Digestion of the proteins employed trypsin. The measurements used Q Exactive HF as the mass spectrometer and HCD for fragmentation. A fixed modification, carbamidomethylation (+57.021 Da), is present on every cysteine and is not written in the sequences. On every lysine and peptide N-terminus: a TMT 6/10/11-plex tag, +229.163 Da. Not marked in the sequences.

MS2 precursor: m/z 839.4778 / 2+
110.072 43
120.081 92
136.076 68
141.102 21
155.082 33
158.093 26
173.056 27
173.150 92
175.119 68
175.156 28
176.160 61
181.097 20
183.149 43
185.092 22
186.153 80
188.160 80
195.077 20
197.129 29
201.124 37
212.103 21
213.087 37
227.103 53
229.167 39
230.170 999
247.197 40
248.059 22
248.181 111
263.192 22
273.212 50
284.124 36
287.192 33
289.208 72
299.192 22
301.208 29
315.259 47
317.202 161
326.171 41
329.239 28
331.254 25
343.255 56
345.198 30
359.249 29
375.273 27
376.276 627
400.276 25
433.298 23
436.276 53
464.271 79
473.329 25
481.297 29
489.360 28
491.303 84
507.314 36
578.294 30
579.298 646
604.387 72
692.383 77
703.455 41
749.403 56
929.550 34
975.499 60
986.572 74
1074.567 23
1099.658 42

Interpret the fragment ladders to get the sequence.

The precursor has m/z 839.4778 and charge 2+, which gives a neutral mass of 1676.941 Da.

Reading from the C-terminal end, the y series starts at water plus a proton (19.018):
y1 376.276: +357.258 = K(+229.16)
y2 491.303: +115.027 = D
y3 604.387: +113.084 = L/I
y4 703.455: +99.068 = V
y6 929.550: +226.095 = a mass that would fit E + P
y7 986.572: +57.022 = G
y8 1099.658: +113.086 = L/I
Beyond the last y ion, up to the whole peptide (MH+): 578.29 = a mass that would fit W + Y, after taking off the terminal +229.16

b series, reading in from the N-terminus, initial value a proton (1.007):
b1 317.202: +316.195 = S with the terminal +229.16
b2 464.271: +147.069 = F
b3 579.298: +115.027 = D
b4 692.383: +113.085 = L/I
b5 749.403: +57.020 = G
b7 975.499: +226.096 = a mass that would fit E + P
b8 1074.567: +99.068 = V
Spacing between the final b ion and MH+ minus water: 585.37 = a gap (residues unknown)

Together the steps give SFDLG{226.096}VLDK, with each open stretch written as its mass. Any L could be I.

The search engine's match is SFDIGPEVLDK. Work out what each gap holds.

- PE: calculated 226.095, observed 226.096
Total: 1676.939 Da calculated, 1676.941 Da from the precursor.

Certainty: 0.99
Ions assigned:
mz,ion
376.276,y1
491.303,y2
604.387,y3
703.455,y4
929.550,y6
986.572,y7
1099.658,y8
317.202,b1
464.271,b2
579.298,b3
692.383,b4
749.403,b5
975.499,b7
1074.567,b8
359.249,y1-NH3
289.208,a1
436.276,a2
155.082,int GP
227.103,int PE
284.124,int GPE
326.171,int PEV
120.081,imm. F
230.170,tag ion